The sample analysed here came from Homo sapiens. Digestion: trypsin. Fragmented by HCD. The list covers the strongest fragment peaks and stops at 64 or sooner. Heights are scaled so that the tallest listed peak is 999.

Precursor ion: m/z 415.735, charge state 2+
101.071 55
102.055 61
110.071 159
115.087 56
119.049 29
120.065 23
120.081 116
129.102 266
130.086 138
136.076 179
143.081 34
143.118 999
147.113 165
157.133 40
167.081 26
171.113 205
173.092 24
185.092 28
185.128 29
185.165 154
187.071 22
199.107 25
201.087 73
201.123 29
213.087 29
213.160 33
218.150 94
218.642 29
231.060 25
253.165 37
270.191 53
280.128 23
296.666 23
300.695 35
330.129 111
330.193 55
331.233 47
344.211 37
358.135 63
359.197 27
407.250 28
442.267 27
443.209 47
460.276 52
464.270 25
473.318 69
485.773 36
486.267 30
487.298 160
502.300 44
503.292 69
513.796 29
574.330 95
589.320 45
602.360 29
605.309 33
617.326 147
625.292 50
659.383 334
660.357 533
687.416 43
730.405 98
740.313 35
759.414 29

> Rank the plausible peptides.
AVAEELAK 0.99

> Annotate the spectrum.
147.113 is y1; 218.150 is y2; 331.233 is y3; 460.276 is y4; 589.320 is y5; 660.357 is y6; 171.113 is b2; 129.102 is y1-H2O; 130.086 is y1-NH3; 201.123 is y2-NH3; 442.267 is y4-H2O; 143.118 is a2; 157.133 is internal-LA-CO; 173.092 is internal-AE-CO; 185.128 is internal-LA; 201.087 is internal-AE; 330.129 is internal-AEE; 102.055 is imm(E)